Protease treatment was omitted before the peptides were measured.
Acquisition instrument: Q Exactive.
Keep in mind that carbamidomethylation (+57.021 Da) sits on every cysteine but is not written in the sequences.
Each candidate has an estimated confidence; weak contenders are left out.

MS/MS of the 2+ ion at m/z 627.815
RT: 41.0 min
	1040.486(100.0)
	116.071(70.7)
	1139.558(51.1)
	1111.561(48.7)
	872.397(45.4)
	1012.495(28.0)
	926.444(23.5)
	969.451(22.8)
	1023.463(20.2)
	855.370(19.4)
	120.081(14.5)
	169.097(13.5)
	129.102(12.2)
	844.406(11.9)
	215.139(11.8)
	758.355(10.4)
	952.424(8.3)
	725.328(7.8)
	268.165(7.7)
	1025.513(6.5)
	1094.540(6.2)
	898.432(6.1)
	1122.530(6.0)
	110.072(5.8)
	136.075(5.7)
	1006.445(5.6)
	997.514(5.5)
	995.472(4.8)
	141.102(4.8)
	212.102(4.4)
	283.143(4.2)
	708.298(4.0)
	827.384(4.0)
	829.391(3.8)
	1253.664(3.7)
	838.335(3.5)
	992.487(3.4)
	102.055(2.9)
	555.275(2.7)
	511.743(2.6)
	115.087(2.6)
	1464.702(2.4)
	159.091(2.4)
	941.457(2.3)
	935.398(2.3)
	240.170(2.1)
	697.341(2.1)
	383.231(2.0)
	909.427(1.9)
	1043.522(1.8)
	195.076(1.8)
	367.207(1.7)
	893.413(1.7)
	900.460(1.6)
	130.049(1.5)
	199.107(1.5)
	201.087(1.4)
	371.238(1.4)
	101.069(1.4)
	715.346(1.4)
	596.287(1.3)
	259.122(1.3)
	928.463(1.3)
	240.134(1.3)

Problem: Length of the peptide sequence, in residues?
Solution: The peptide has 11 residues.

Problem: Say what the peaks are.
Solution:
- imm(E), 102.055
- y1, 116.071
- imm(F), 120.081
- internal-PA-28, 141.102
- internal-PA, 169.097
- b2-17, 195.076
- b2, 212.102
- y2, 215.139
- y3-18, 268.165
- y4, 383.231
- b9-18(2+), 511.743
- b5, 596.287
- a6, 697.341
- b6-17, 708.298
- b6, 725.328
- internal-PNNREF, 758.355
- a7, 844.406
- b7-17, 855.370
- b7, 872.397
- a8, 941.457
- b8-17, 952.424
- b8, 969.451
- a9, 1012.495
- b9-17, 1023.463
- y9-18, 1025.513
- b9, 1040.486
- y9, 1043.522
- a10, 1111.561
- b10-17, 1122.530
- b10, 1139.558

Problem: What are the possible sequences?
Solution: NPNNREFPAVP
Confidence: very high
Alternatives: none